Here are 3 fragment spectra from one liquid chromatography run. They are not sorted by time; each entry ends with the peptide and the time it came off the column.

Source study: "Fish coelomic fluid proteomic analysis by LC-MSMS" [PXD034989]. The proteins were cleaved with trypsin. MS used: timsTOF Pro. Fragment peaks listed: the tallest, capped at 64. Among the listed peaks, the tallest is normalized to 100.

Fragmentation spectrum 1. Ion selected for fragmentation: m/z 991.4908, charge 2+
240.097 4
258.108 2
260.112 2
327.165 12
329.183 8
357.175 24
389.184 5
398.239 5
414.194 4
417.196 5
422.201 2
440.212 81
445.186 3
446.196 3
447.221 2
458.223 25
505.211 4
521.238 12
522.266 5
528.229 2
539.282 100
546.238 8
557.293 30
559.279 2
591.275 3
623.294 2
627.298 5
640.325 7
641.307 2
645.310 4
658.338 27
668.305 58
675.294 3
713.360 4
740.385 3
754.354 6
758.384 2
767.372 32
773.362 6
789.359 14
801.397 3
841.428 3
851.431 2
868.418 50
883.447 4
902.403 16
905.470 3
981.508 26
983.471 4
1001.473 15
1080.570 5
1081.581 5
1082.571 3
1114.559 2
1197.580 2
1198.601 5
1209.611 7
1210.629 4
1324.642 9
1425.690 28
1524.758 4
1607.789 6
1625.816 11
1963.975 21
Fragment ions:
  521.238 y(4)+
  668.305 y(5)+
  767.372 y(6)+
  868.418 y(7)+
  981.508 y(8)+
  1080.570 y(9)+
  1209.611 y(10)+
  1324.642 y(11)+
  1425.690 y(12)+
  1524.758 y(13)+
  1625.816 y(14)+
  258.108 b(3)+
  357.175 b(4)+
  458.223 b(5)+
  557.293 b(6)+
  658.338 b(7)+
  773.362 b(8)+
  902.403 b(9)+
  1001.473 b(10)+
  1114.559 b(11)+
  389.184 y(3)-H2O+
  1607.789 y(14)-H2O+
  240.097 b(3)-H2O+
  440.212 b(5)-H2O+
  539.282 b(6)-H2O+
  640.325 b(7)-H2O+
  983.471 b(10)-H2O+
  329.183 a(4)+
  417.196 TVTD internal
  1081.581 y(9)+ 13C
Peptide: (ac)-ASGVTVTDEVITVFNEMK [99%]
Elution time: 99.9 minutes

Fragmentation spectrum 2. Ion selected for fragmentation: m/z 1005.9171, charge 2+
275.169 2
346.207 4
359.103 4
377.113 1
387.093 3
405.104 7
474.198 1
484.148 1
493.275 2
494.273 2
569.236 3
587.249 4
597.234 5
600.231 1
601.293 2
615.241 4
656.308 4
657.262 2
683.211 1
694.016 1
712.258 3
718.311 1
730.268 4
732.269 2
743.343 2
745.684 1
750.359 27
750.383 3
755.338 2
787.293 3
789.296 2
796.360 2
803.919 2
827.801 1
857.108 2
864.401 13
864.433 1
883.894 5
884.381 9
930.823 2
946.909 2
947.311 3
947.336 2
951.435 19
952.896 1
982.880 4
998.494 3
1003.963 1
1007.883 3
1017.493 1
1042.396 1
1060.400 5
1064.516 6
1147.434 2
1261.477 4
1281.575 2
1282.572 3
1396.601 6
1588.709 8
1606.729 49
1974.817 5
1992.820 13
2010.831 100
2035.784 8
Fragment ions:
  275.169 y(3)+
  346.207 y(4)+
  493.275 y(5)+
  750.359 y(7)+
  864.401 y(8)+
  951.435 y(9)+
  1064.516 y(10)+
  1281.575 y(12)+
  1396.601 y(13)+
  755.338 y(14)++
  1606.729 y(15)+
  883.894 y(16)++
  405.104 b(3)+
  615.241 b(5)+
  730.268 b(6)+
  787.293 b(7)+
  947.311 b(8)+
  1060.400 b(9)+
  1147.434 b(10)+
  1261.477 b(11)+
  1588.709 y(15)-H2O+
  387.093 b(3)-H2O+
  484.148 b(4)-H2O+
  597.234 b(5)-H2O+
  712.258 b(6)-H2O+
  1042.396 b(9)-H2O+
  377.113 a(3)+
  587.249 a(5)+
  2010.831 parent+
  656.308 PIDGC(cam)L internal
Peptide: EDC(cam)PIDGC(cam)LSNPC(cam)FAGAK [99%]
Elution time: 56.8 minutes

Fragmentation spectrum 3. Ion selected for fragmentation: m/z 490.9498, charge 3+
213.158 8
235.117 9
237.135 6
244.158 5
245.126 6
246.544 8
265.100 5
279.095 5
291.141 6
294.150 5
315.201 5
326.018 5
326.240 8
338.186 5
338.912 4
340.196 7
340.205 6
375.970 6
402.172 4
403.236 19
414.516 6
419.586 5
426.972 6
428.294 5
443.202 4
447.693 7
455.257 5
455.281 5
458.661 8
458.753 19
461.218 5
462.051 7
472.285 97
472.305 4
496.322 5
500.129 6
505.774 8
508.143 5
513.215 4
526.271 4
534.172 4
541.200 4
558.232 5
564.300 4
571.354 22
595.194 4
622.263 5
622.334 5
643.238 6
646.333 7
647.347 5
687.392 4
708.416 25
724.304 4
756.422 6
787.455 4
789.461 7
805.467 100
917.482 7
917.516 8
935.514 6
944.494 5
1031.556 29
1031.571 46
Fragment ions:
  472.285 y(4)+
  571.354 y(5)+
  708.416 y(6)+
  805.467 y(7)+
  403.236 y(7)++
  1031.556 y(9)+
  213.158 b(2)+
  326.240 b(3)+
  245.126 y(2)-NH3+
  455.257 y(4)-NH3+
  787.455 y(7)-H2O+
  917.482 y(8)-NH3+
  458.753 y(8)-H2O++
  564.300 y(10)-H2O++
  235.117 PH internal
  237.135 HV internal
Peptide: VILNPEPHVPLSR [99%]
Elution time: 48.3 minutes